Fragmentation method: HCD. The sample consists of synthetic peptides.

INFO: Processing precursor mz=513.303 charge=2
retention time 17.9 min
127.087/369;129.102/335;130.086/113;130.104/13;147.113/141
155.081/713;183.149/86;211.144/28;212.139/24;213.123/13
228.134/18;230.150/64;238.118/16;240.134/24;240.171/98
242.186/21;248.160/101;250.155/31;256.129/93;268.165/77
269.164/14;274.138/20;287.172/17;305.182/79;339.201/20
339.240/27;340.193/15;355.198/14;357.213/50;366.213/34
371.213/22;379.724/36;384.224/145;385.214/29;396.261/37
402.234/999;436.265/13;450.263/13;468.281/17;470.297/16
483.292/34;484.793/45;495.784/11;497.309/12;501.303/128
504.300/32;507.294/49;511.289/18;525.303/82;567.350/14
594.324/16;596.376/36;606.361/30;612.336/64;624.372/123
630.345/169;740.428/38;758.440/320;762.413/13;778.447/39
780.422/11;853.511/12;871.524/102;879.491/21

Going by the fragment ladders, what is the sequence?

The precursor at m/z 513.303, charge 2+, has a neutral mass of 1024.591 Da.

y ions: C-terminus first, starting mass water plus a proton (19.018):
y1 147.113: +128.095 = K
y2 248.160: +101.047 = T
y3 305.182: +57.022 = G
y4 402.234: +97.052 = P
y5 501.303: +99.069 = V
y6 630.345: +129.042 = E
y7 758.440: +128.095 = K
y8 871.524: +113.084 = L/I
Beyond the last y ion, up to the whole peptide (MH+): 154.07 = a mass that would fit G + P

From the N-terminus, the b series, with one proton (1.007) as its origin:
b2 155.081: +154.074 = a mass that would fit G + P
b3 268.165: +113.084 = L/I
b4 396.261: +128.096 = K
b5 525.303: +129.042 = E
b6 624.372: +99.069 = V
b8 778.447: +154.075 = a mass that would fit G + P
b9 879.491: +101.044 = T
Final b -> MH+ less water: 128.10 = K

What the steps support is [154.074 Da]LKEVPGTK; they leave the rest open. Each L may be isoleucine.

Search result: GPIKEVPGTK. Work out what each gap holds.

154.074 = GP (calculated 154.074)
The whole peptide comes to 1024.592 Da, against 1024.591 measured.

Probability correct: 0.99
Assigned peaks:
147.113 y1
248.160 y2
305.182 y3
402.234 y4
501.303 y5
630.345 y6
758.440 y7
379.724 y7²⁺
871.524 y8
436.265 y8²⁺
484.793 y9²⁺
155.081 b2
268.165 b3
396.261 b4
525.303 b5
624.372 b6
778.447 b8
879.491 b9
129.102 y1-H2O
130.086 y1-NH3
230.150 y2-H2O
287.172 y3-H2O
384.224 y4-H2O
483.292 y5-H2O
612.336 y6-H2O
740.428 y7-H2O
371.213 y7-NH3²⁺
853.511 y8-H2O
250.155 b3-H2O
507.294 b5-H2O
606.361 b6-H2O
127.087 a2
240.171 a3
497.309 a5
596.376 a6
504.300 precursor-H2O²⁺
183.149 internal PI-CO
211.144 internal PI
238.118 internal PGT-H2O
242.186 internal IK
256.129 internal PGT
339.201 internal KEV-H2O
339.240 internal PIK
355.198 internal VPGT
357.213 internal KEV
468.281 internal PIKE
470.297 internal IKEV
567.350 internal PIKEV
130.104 y1-H2O isotope